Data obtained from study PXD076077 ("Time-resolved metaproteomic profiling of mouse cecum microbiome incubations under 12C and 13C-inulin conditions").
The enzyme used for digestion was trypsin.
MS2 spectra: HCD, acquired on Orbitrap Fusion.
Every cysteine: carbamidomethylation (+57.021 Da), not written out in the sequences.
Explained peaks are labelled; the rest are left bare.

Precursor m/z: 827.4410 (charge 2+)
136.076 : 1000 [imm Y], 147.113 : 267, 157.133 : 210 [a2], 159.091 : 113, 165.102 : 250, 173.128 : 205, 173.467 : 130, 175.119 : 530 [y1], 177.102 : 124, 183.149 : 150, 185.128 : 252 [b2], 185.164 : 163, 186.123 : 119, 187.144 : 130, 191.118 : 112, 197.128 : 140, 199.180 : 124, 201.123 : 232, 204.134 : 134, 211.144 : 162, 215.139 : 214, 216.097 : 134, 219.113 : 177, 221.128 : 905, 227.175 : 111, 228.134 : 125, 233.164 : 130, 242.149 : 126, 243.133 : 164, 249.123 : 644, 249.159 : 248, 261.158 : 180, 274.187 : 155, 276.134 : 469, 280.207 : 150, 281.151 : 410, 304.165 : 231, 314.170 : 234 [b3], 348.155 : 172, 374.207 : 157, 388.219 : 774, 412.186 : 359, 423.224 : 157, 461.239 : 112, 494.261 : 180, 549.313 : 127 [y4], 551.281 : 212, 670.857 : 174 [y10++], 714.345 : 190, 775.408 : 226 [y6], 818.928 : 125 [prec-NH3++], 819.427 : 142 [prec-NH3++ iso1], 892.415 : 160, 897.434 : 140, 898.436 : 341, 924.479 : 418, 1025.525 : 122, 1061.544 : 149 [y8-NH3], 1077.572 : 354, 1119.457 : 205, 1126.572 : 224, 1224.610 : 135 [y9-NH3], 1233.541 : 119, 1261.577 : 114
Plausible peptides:
#1 ALEVYFRPEFLNR | 90%
Formula: C78H116N20O20 | Intensity explained: 22% | Bonds covered: 5 of 12 | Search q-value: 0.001 | Observed mass: 1652.867 Da | Residues the ladder does not order: A1-L2, V4-R7, P8-E9, F10-N12
Likely interfering peptide: TFYITTPIYYPSGK/2 at m/z 825.93, with y1 147.113, y2 204.134, b2 249.123, y4 388.219, b3 412.186, y5 551.281, y6 714.345, y8 924.479, y9 1025.525, y10 1126.572